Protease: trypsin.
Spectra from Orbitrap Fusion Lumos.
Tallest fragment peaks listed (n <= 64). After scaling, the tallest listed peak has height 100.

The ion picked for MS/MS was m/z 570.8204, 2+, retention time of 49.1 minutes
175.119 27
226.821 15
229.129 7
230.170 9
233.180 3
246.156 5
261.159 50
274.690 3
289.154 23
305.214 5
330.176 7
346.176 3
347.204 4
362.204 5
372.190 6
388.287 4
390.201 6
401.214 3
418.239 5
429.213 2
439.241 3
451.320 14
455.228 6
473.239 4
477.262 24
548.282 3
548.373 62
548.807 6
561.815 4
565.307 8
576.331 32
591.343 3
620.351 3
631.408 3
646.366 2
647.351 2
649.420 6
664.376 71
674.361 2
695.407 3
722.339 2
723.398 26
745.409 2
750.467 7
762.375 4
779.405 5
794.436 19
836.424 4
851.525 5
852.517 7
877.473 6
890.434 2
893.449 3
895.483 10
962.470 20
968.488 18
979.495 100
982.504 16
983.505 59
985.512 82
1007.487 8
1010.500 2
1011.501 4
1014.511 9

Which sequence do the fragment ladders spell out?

Neutral precursor mass: 1139.626 Da, from m/z 570.8204 at charge 2+.

The y series is read from the C-terminus and starts from water plus a proton (19.018):
y1 175.119: +156.101 = R
y2 246.156: +71.037 = A
y3 347.204: +101.048 = T
y4 418.239: +71.035 = A
y5 565.307: +147.068 = F
y6 664.376: +99.069 = V
y7 779.405: +115.029 = D
Step from the last y ion to MH+: 361.23 = G with the terminal +304.21

In the b series, reading runs from the N-terminus and begins at a proton (1.007):
b2 477.262: +476.255 = a gap that fits D + G, after taking off the terminal +304.21 (order open)
b3 576.331: +99.069 = V
b4 723.398: +147.067 = F
b5 794.436: +71.038 = A
b6 895.483: +101.047 = T
Final b -> MH+ less water: 227.14 = a gap that fits A + R, or L/I + N, or Q + V (order open)

The sequence assigned to this spectrum is [+304.2071]-GDVFATAR, and its computed mass is 1139.626 Da.

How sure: confident
Assignments: {"y1": 175.12, "y2": 246.16, "y3": 347.20, "y4": 418.24, "y5": 565.31, "y6": 664.38, "y7": 779.41, "y7^2": 390.20, "b2": 477.26, "b3": 576.33, "b4": 723.40, "b5": 794.44, "b6": 895.48, "y2-NH3": 229.13, "y3-NH3": 330.18, "y4-NH3": 401.21, "y5-NH3": 548.28, "y6-H2O": 646.37, "y6-NH3": 647.35, "y7-NH3": 762.38, "b6-H2O": 877.47, "a4": 695.41, "p-H2O^2": 561.82, "intact tag": 305.21}